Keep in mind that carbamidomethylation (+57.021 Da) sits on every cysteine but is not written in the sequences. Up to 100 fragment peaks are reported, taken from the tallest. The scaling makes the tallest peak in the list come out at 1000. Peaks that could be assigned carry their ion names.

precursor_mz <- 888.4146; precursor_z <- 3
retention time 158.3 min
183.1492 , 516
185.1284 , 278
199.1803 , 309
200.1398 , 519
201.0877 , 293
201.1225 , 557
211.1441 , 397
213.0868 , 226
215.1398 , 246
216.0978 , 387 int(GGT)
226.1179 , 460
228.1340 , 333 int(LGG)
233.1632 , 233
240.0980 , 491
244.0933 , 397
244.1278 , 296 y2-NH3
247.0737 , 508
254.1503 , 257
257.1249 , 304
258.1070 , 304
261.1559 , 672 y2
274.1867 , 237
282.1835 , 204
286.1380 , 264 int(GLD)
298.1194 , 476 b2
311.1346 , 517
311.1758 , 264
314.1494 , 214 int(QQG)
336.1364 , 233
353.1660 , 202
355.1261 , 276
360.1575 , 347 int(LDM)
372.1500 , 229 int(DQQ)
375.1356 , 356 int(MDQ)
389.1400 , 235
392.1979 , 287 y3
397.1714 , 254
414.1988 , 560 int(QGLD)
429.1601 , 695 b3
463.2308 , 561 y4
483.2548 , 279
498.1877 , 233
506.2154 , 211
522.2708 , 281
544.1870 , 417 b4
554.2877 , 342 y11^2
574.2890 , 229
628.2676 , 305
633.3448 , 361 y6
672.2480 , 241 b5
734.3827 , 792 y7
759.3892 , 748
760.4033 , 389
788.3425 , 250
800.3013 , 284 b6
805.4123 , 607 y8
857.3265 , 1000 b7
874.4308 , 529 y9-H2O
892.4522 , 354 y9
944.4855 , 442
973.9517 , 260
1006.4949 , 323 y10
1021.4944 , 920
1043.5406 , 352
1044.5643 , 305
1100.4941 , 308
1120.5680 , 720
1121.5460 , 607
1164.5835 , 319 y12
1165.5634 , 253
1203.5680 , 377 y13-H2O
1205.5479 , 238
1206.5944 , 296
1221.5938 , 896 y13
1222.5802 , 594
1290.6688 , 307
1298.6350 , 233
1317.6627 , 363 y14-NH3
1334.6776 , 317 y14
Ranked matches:
1) (pyro)-EWMDQQGLDMLLGGTNSATGLAMNK (prob. 75%)
Neutral mass: 2662.222 Da

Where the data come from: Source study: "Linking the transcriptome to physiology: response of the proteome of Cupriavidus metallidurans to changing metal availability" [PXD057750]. This one is from Cupriavidus metallidurans CH34. Conditions of this sample: medium: Tris-buffered mineral salt medium with sodium gluconate. Digestion protease: trypsin. Which instrument and fragmentation? Orbitrap Exploris 480 and HCD.